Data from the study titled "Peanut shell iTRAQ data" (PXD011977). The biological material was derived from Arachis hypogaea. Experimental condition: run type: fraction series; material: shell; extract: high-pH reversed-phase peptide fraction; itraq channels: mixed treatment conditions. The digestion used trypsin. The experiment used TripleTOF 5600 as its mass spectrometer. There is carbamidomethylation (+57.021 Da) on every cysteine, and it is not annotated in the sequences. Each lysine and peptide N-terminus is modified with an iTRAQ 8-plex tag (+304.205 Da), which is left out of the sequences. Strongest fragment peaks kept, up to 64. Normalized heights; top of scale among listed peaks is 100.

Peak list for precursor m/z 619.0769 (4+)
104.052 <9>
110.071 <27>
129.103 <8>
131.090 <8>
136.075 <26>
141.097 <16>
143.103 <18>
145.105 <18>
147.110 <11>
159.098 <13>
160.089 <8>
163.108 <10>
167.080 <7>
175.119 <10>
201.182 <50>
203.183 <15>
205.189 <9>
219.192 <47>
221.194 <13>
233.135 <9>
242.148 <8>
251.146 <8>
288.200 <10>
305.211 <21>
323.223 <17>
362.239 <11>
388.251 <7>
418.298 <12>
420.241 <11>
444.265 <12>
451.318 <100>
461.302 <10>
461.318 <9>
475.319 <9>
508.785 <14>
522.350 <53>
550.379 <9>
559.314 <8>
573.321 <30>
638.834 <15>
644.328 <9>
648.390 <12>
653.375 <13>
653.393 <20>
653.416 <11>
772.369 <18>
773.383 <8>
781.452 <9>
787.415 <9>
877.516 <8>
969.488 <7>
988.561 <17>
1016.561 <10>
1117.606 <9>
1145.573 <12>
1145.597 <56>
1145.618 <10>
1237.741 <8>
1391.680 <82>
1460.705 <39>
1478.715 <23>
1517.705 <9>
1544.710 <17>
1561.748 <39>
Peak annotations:
451.32,y1
522.35,y2
653.39,y3
781.45,y4
461.32,b1
444.27,b5++
1016.56,b6
508.79,b6++
1145.62,b7
638.83,b8++
1391.68,b9
1478.72,b10
877.52,y5-NH3
1460.71,b10-H2O
1561.75,b11-H2O
1117.61,a7
104.05,Imm-M
305.21,cleaved tag
Peptide: RPVTEEEMN(deam)STLQMAK (prob. 0.98)
Mods: deamidation on N9
Molecular formula: C90[13C]14H177N27[15N]2O35S2
Intensity explained: 41%
Bonds covered: 11 of 15
Protein match: B3 domain-containing protein (Ahy_B06g086045, A0A444YWI1)
Species: Arachis hypogaea
Residues the ladder does not order: P2-E5, T11-L12